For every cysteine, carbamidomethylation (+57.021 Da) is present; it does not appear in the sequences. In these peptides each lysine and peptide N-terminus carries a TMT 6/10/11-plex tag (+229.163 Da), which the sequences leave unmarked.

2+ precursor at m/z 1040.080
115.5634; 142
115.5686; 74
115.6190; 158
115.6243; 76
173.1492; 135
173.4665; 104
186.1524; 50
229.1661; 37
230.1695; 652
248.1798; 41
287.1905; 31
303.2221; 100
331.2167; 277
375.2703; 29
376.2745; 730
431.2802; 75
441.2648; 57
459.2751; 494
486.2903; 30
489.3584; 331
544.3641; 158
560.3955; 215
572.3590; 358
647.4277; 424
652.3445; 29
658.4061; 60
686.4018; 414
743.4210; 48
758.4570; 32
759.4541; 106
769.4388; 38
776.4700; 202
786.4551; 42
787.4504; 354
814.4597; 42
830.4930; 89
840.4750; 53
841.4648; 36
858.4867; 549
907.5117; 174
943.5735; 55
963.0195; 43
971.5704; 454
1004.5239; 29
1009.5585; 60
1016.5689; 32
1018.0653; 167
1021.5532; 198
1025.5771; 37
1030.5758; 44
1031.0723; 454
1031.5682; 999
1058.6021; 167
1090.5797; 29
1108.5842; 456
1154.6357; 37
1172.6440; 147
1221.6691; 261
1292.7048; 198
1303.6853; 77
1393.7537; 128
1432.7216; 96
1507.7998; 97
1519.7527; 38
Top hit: TQLNTALSNMESALK (0.99)
PTMs: only the fixed ones; Chemical formula: C83[13C]8H157N21[15N]2O29S; Calculated mass: 2078.1447 Da; Cleavages seen: 14 of 14; Organism: Chaetomium thermophilum; Precursor neutral mass: 2078.145 Da; Order not shown by the fragments: none
Interpreted peaks: 230.1695 cleaved tag; 303.2221 a1; 331.2167 b1; 376.2745 y1; 431.2802 a2; 441.2648 b2-H2O; 459.2751 b2; 489.3584 y2; 544.3641 a3; 560.3955 y3; 572.3590 b3; 647.4277 y4; 658.4061 a4; 686.4018 b4; 758.4570 y5-H2O; 759.4541 a5; 769.4388 b5-H2O; 776.4700 y5; 787.4504 b5; 830.4930 a6; 840.4750 b6-H2O; 841.4648 b6-NH3; 858.4867 b6; 907.5117 y6; 943.5735 a7; 971.5704 b7; 1004.5239 y7-NH3; 1021.5532 y7; 1031.0723 parent-H2O^2+; 1031.5682 parent-NH3^2+; 1058.6021 b8; 1090.5797 y8-H2O; 1108.5842 y8; 1154.6357 b9-H2O; 1172.6440 b9; 1221.6691 y9; 1292.7048 y10; 1303.6853 b10; 1393.7537 y11; 1432.7216 b11; 1507.7998 y12; 1519.7527 b12

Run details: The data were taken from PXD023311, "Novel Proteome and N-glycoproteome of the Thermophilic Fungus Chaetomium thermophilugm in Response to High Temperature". Biological source: Thermochaetoides thermophila. Sample details: strain: CGMCC 3.17990; material: mycelium; medium: CCM medium; time: 3 days growth; temperature: 30, 50 and 55 °C mixed in one TMT set; fraction: 14. The proteins had been digested by trypsin. Run on Q Exactive Plus, fragmented with HCD.